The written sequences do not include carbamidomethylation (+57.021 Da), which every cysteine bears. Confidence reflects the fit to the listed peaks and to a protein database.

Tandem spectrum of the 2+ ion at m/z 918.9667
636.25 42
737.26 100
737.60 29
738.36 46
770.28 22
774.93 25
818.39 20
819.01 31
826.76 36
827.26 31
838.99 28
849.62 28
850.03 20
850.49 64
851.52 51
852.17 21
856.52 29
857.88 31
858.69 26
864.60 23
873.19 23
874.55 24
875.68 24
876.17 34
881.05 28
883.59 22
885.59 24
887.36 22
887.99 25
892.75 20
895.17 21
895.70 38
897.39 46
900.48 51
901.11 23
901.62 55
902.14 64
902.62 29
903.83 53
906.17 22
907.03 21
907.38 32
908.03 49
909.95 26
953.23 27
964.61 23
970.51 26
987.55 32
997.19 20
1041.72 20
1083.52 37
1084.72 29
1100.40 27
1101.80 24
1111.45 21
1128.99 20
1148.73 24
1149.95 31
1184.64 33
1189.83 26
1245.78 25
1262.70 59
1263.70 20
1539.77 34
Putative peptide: ANIFENGQLLTCTLDK - very high
Modified residues: only the fixed ones; Formula: C79H129N21O27S; Calculated mass: 1835.9087 Da; Mass error: +5.5 ppm; Explained intensity: 26%; Bond coverage: 9 of 15; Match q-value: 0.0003; Protein's organism: Arabidopsis thaliana; Neutral mass: 1835.919 Da
Peak labels:
mz,ion
636.25,y5
737.26,y6
770.28,y13^2
826.76,y14^2
850.49,y7
856.52,b8-H2O
874.55,b8
883.59,y15^2
909.95,p-H2O^2
970.51,b9-NH3
987.55,b9
1148.73,y10
1262.70,y11
1263.70,y11 M+1

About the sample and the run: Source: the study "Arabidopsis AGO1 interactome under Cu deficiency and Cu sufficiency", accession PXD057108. Material from Arabidopsis thaliana was analysed. Sample conditions: strain: Col-0; material: seedlings; time: 12 days growth; extract: Strep-Tactin affinity purification of TST-AGO1 complexes. The peptides result from digestion with trypsin. Peptides were fragmented with CID and the spectra were recorded on Orbitrap Fusion. Fragments were measured at unit resolution, so match them within 0.5 m/z.